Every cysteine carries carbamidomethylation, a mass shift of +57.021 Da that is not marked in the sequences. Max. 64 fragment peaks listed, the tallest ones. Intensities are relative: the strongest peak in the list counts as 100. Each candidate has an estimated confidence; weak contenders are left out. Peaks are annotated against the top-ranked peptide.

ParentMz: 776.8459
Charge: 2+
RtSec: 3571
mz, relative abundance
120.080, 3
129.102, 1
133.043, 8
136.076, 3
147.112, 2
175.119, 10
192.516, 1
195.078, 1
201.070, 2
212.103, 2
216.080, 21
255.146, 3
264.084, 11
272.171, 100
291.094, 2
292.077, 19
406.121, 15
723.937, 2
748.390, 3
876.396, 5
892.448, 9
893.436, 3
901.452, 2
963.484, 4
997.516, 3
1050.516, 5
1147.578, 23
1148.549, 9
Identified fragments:
imm F 120.08
a1 133.04
y1 175.12
int(NP) 212.10
y2-NH3 255.15
a2 264.08
y2 272.17
b2 292.08
b3 406.12
y6 748.39
y8 892.45
y9 963.48
y10 1050.52
y11 1147.58
Sequence: CMNPSAGSFTIDPR (secure, 99%)
Elemental formula: C64H101N19O22S2 | Mass error: -2.4 ppm | Explained intensity: 79% | Bond coverage: 8 of 13 | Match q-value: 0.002 | Protein match: Male fertility factor kl5 (kl-5, Q5LJN5) | Precursor neutral mass: 1551.677 Da | Specificity: one end was not made by the enzyme

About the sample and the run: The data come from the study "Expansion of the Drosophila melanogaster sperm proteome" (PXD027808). The sample is from Drosophila melanogaster. The sample: strain: w1118; material: sperm from seminal vesicles; time: 7 days old; medium: cornmeal medium. Proteins were cut into peptides with trypsin. Spectra from Q Exactive.